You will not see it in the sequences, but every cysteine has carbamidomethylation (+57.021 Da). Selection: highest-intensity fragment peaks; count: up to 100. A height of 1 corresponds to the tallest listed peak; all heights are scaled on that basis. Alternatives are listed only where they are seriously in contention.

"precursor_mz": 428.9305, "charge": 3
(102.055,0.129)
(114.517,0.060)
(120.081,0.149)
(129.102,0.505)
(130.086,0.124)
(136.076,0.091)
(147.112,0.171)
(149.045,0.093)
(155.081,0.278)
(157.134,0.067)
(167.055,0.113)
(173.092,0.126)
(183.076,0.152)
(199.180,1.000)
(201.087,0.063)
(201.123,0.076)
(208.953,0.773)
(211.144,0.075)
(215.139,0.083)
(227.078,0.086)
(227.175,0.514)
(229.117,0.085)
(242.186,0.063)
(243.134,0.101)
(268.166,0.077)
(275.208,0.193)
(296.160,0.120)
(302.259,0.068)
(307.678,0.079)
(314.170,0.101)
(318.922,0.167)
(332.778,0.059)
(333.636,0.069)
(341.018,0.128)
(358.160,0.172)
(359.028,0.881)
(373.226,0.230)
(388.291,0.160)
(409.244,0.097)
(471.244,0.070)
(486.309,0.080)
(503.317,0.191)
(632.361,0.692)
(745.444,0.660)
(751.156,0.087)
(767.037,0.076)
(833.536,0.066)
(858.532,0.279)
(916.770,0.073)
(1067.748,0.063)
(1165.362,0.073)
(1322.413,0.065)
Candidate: EALLLLEDIKK - 0.99
Modified residues: none | Elemental formula: C59H105N13O18 | Mass error: -0.3 ppm | Cleavages seen: 9 of 10 | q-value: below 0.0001 | Neutral mass: 1283.770 Da | Stretches of unproven order: E1-A2
Peak identities: 147.112 y1, 275.208 y2, 388.291 y3, 503.317 y4, 632.361 y5, 745.444 y6, 373.226 y6(2+), 858.532 y7, 486.309 y8(2+), 201.087 b2, 314.170 b3, 129.102 y1-H2O, 130.086 y1-NH3, 307.678 y5-H2O(2+), 183.076 b2-H2O, 296.160 b3-H2O, 409.244 b4-H2O, 102.055 a1, 173.092 a2, 358.160 int(LED), 471.244 int(LLED)

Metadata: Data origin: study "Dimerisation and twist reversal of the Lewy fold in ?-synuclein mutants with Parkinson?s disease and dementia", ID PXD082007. The sample was obtained from Homo sapiens. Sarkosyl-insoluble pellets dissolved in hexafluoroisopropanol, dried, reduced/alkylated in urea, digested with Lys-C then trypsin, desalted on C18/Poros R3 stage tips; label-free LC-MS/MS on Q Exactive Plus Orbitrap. Recorded for this sample: material: brain; extract: sarkosyl-insoluble fraction; clinical group: Parkinson's disease; method: label-free LC-MS/MS, Q Exactive Plus. The digesting enzyme was trypsin. Fragmented using HCD.